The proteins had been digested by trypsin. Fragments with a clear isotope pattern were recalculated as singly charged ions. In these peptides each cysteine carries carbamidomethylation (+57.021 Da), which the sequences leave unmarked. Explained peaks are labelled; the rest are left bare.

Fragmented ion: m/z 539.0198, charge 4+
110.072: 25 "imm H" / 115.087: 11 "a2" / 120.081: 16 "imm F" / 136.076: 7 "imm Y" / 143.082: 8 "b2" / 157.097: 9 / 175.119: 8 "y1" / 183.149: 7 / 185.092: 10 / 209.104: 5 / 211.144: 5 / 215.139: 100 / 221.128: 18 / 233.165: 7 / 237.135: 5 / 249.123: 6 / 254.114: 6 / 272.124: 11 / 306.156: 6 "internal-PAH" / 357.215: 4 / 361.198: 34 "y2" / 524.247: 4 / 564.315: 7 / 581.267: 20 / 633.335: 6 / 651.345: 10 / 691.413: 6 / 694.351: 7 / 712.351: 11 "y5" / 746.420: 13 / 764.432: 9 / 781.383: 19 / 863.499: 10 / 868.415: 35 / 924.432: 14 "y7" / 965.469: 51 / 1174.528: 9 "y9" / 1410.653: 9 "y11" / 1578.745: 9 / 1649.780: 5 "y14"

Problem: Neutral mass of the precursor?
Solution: 2152.050 Da, found by subtracting 1.00728 from the m/z and multiplying the difference by 4.

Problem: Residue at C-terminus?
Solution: Arginine, i.e. R.

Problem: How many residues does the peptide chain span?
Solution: Residue count: 19.

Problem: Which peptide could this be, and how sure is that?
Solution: AATFIAPAHVSYPDHVDWR
Assignment confidence: firm, 99%
Competing matches: -

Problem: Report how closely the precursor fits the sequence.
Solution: Error +0.5 ppm vs. calculated m/z 539.0195.